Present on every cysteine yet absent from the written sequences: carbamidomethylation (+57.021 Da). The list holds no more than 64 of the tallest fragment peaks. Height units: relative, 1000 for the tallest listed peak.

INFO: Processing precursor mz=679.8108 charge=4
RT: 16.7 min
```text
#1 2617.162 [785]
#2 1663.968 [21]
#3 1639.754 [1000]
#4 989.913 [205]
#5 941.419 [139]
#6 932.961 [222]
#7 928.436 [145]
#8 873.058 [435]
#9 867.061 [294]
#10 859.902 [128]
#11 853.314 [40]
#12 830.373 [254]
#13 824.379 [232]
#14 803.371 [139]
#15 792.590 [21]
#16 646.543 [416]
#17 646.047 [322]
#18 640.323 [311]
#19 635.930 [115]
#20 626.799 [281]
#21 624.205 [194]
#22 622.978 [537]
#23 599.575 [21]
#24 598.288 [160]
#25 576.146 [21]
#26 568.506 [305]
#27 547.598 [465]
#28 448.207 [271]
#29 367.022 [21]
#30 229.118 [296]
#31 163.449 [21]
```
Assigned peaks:
mz,ion
229.118,b2
640.323,y5
873.058,y21+++
928.436,y7
932.961,y15++
1639.754,y13
2617.162,y21
Proposed peptide: VEYTEDDPKPQIEEDCKPHCVK
Confidence: 90%
Modified residues: only the fixed ones; Error: -0.6 ppm; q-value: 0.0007; From protein: Cytochrome b-c1 complex subunit 6 (A8J8N9); Residues: 2-23

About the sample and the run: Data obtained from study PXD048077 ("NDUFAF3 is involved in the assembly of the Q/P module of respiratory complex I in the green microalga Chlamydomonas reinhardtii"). In terms of species, the sample is from Chlamydomonas reinhardtii. The digest was prepared with trypsin. Instrument: Q Exactive.